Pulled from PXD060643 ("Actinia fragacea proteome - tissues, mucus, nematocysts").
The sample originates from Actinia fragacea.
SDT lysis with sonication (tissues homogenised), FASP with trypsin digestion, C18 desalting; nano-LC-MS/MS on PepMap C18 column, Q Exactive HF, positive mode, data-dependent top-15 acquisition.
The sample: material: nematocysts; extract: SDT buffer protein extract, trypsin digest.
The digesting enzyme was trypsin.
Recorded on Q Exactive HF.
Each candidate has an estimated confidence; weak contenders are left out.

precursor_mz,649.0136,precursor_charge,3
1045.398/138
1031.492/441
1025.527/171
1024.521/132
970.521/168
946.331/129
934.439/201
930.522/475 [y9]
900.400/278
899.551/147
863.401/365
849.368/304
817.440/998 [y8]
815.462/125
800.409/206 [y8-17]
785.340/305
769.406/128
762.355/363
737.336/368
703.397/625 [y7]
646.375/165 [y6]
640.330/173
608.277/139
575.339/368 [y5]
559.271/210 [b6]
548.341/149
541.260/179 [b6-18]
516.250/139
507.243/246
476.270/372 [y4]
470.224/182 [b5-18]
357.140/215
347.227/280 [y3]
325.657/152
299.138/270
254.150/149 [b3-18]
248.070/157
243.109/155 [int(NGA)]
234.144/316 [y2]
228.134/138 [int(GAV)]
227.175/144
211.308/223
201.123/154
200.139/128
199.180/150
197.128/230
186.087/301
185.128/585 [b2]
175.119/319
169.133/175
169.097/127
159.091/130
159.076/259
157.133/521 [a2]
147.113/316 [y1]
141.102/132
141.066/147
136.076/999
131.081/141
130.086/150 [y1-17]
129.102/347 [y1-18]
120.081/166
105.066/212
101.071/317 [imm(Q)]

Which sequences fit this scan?
IASESALGTGQLNGAVELSK
Match confidence: 99%

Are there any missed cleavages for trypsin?
It has none.